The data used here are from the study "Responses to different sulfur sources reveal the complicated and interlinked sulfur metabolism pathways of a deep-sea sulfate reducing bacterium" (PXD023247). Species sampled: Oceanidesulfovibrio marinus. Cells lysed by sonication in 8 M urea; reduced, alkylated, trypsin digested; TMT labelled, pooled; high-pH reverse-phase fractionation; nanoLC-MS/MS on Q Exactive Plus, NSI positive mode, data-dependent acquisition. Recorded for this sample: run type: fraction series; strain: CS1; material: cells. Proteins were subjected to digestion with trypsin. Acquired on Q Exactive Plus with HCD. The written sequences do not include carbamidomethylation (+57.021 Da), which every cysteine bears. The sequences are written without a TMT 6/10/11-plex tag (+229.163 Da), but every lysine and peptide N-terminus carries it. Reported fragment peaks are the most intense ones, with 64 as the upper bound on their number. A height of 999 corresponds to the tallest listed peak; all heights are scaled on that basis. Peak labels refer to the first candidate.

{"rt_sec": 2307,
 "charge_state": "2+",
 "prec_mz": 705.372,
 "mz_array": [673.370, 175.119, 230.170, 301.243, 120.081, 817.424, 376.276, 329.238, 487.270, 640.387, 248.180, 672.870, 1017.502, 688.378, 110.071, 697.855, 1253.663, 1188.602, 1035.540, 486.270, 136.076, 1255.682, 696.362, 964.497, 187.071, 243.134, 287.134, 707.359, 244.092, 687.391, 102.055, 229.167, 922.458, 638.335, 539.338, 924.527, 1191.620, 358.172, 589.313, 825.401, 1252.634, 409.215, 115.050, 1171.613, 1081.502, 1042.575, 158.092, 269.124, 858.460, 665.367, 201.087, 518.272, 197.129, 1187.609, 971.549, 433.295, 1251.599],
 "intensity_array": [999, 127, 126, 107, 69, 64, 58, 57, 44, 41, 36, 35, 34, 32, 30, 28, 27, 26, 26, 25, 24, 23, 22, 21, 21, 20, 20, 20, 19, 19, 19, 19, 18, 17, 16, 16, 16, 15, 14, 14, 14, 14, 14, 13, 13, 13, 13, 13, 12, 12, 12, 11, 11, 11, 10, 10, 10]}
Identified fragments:
175.119 → y1 +R
1081.502 → y9
329.238 → b1 +V
922.458 → b6
1035.540 → b7 +L
158.092 → y1-NH3
287.134 → y2-NH3
358.172 → y3-NH3
1017.502 → y9-CH4SO
858.460 → b6-CH4SO
971.549 → b7-CH4SO
1042.575 → b8-CH4SO
301.243 → a1
673.370 → parent-CH4SO++
696.362 → parent-H2O++
102.055 → immonium E
230.170 → cleaved tag
Assignment: VMLDSM[+15.9949]LAER
Probability: 85%
Next best: VM[+15.9949]LDSMLAER (prob. 10%)
PTMs: oxidation on M6
Formula: C56[13C]4H105N14[15N]O19S2
Monoisotopic mass: 1408.7257 Da
Order taken from the database: M2-M6, A8-E9